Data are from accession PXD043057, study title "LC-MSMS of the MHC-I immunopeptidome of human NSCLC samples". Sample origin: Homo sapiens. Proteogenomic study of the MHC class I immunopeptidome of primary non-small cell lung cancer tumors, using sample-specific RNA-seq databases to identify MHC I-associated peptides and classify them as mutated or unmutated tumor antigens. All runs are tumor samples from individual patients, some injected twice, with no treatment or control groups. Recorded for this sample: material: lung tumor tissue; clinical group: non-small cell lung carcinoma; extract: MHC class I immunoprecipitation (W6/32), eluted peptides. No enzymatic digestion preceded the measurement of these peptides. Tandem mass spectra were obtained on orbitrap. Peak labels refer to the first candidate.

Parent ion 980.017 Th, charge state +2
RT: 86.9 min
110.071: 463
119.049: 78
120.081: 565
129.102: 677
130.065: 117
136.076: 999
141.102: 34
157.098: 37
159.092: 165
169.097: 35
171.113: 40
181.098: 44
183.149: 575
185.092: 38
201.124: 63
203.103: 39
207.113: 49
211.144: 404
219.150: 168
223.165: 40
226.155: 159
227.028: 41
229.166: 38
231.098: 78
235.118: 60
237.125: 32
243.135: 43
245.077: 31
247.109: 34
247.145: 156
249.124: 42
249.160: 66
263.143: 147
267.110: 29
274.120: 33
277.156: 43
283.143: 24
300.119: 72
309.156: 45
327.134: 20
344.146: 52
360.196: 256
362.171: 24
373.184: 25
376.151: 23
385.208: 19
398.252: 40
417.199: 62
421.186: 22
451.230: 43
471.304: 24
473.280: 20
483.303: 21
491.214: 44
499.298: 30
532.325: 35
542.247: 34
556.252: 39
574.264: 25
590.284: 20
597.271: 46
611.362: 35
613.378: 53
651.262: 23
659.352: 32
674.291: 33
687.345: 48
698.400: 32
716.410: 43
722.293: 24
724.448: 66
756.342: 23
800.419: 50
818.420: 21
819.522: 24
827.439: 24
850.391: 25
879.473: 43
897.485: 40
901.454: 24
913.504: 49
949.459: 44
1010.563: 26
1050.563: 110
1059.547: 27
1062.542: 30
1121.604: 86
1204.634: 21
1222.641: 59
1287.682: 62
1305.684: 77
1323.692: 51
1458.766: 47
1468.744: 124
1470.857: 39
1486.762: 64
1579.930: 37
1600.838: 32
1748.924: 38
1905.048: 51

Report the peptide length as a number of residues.
The peptide has 17 residues.

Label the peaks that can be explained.
y2 (263.14) | y3 (360.20) | y4 (473.28) | b2 (247.15) | b5 (590.28) | b7 (800.42) | b8 (913.50) | b9 (1050.56) | b10 (1121.60) | b11 (1222.64) | b12 (1323.69) | b13 (1486.76) | b11-H2O (1204.63) | b12-H2O (1305.68) | b13-H2O (1468.74) | a2 (219.15) | a13 (1458.77) | PL-CO internal (183.15) | TT-H2O internal (185.09) | TT internal (203.10) | PL internal (211.14) | DE internal (245.08) | YI-CO internal (249.16) | YI internal (277.16) | VDE internal (344.15) | FVD internal (362.17) | FVDE internal (491.21) | PLIHA internal (532.33) | immonium H (110.07) | immonium F (120.08) | immonium Y (136.08)

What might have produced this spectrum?
1. VFVDEPLIHATTYIPLM: 99%

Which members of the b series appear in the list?
b2, b5, b7, b8, b9, b10, b11, b12 and b13.

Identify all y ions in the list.
y2, y3 and y4.